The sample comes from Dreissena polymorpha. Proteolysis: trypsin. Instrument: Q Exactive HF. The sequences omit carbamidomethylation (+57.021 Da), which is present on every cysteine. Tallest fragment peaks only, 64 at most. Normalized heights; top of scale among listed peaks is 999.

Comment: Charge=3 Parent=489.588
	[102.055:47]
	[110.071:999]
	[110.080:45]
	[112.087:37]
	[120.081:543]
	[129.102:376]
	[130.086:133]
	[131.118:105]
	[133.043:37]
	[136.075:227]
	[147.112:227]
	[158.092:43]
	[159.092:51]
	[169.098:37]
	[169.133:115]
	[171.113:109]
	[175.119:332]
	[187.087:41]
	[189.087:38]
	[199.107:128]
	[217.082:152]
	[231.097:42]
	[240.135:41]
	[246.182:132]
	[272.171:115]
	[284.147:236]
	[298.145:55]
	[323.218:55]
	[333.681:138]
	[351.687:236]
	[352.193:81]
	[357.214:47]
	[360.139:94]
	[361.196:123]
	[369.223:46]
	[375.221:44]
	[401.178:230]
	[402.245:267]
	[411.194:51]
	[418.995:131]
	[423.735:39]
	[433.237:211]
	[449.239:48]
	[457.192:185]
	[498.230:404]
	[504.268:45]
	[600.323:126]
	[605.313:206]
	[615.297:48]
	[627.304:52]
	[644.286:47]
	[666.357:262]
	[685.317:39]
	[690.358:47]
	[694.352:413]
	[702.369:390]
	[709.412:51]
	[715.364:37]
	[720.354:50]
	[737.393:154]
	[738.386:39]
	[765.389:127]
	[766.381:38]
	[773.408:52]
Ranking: {"DERPPVAPTEQ(+0.98)VK": "99%"}
Modified residues: deamidation on Q11; Elemental formula: C63H103N17O23; Calculated mass: 1465.7413 Da; Explained intensity: 44%; Cleavages seen: 10 of 12; Protein's organism: Dreissena polymorpha; Order taken from the database: D1-R3
Annotation: [(102.06, "imm. E"), (112.09, "imm. R-NH3"), (129.10, "y1-H2O"), (130.09, "y1-NH3"), (147.11, "y1"), (217.08, "a2"), (246.18, "y2"), (298.15, "b5²⁺"), (351.69, "y6²⁺"), (357.21, "y3-H2O"), (360.14, "internal TEQ(+0.98)"), (375.22, "y3"), (401.18, "b3"), (457.19, "internal PTEQ(+0.98)"), (498.23, "b4"), (504.27, "y4"), (605.31, "y5"), (666.36, "a6"), (694.35, "b6"), (702.37, "y6"), (737.39, "a7"), (765.39, "b7"), (773.41, "y7")]